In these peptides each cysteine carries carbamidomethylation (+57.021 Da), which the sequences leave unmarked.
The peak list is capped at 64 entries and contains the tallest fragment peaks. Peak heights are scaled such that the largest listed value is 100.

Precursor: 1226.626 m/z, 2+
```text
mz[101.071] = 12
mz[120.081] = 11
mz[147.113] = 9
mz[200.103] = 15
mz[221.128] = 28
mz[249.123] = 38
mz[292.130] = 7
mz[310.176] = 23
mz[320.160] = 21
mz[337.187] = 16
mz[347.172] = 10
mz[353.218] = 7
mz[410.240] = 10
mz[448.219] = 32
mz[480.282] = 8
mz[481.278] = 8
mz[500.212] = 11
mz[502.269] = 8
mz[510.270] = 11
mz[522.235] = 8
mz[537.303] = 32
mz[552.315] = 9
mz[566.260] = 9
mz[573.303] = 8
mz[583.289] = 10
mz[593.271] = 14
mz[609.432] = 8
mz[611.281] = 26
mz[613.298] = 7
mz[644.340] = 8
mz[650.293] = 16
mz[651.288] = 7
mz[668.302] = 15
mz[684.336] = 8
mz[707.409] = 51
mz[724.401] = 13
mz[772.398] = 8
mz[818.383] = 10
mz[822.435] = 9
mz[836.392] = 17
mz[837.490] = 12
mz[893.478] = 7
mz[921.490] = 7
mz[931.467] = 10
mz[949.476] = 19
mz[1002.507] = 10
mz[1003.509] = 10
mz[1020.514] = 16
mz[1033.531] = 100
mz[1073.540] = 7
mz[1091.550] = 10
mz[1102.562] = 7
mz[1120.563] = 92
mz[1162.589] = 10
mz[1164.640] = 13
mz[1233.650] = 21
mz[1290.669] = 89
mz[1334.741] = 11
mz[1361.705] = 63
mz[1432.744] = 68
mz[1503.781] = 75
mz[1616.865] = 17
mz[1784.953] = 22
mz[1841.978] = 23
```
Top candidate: TFAQYGPALAAAGLSPNDGLGGIYK (99%)
Formula: C112H170N28O34; Calculated mass: 2451.2434 Da; Matched intensity: 85%; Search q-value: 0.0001; Residues the ladder does not order: T1-F2, P7-A8, P16-N17, G19-L20, G22-I23
Explained peaks: y1 (147.113); y2 (310.176); y4 (480.282); y5 (537.303); y7 (707.409); y8 (822.435); y10 (1033.531); y11 (1120.563); y12 (1233.650); y13 (1290.669); y14 (1361.705); y15 (1432.744); y16 (1503.781); y17 (1616.865); y19 (1784.953); y20 (1841.978); y20++ (921.490); y23++ (1102.562); b2 (249.123); b3 (320.160); b4 (448.219); b5 (611.281); b6 (668.302); b8 (836.392); b9 (949.476); b10 (1020.514); b11 (1091.550); b12 (1162.589); b5-H2O (593.271); b6-H2O (650.293); b8-H2O (818.383); b9-H2O (931.467); b10-H2O (1002.507); b11-H2O (1073.540); a2 (221.128); a5 (583.289); internal AQ (200.103); internal QY (292.130); internal FAQ (347.172); internal PALA (353.218); Imm-Q (101.071); Imm-F (120.081); b10-H2O isotope (1003.509)

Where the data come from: The proteins had been digested by trypsin. Spectra were acquired by HCD fragmentation; the instrument was Orbitrap Exploris 480.